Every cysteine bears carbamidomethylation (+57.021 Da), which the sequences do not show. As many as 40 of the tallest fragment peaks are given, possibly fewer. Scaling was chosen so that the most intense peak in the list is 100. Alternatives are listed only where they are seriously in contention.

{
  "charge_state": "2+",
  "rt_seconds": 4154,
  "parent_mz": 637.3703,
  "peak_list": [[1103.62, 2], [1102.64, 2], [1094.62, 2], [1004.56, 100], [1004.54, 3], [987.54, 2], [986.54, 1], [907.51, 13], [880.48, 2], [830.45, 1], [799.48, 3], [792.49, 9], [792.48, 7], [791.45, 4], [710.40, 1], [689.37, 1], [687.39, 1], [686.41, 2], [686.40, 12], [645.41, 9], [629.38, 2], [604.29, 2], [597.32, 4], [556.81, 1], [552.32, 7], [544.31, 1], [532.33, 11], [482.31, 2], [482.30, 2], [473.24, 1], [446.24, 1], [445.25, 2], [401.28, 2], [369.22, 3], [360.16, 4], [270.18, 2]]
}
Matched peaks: 401.28 is y3, 532.33 is y4, 645.41 is y5, 792.48 is y6, 907.51 is y7, 1004.56 is y8, 1103.62 is y9, 552.32 is y9^2, 270.18 is b3, 986.54 is b9, 445.25 is y7-18^2, 987.54 is y8-17, 360.16 is int(PDF), 473.24 is int(PDFL)
Proposed peptides:
- GIVPDFLMLLR | 99%
Chemical formula: C60H100N14O14S
Theoretical neutral mass: 1272.7264 Da
Explained intensity: 73%
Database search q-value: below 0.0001
From protein: Chaperone protein HtpG (htpG, A0A3M7TIL3)
Observed mass: 1272.726 Da
Residues the ladder does not order: G1-I2, L10-R11

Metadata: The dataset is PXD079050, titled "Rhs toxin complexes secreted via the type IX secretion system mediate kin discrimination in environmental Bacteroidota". Species sampled: Chryseobacterium nematophagum. Experimental condition: material: culture supernatant (secreted proteins); genotype: wild type; time: overnight culture; extract: TCA precipitation. Digestion of the proteins employed trypsin. Run on timsTOF HT.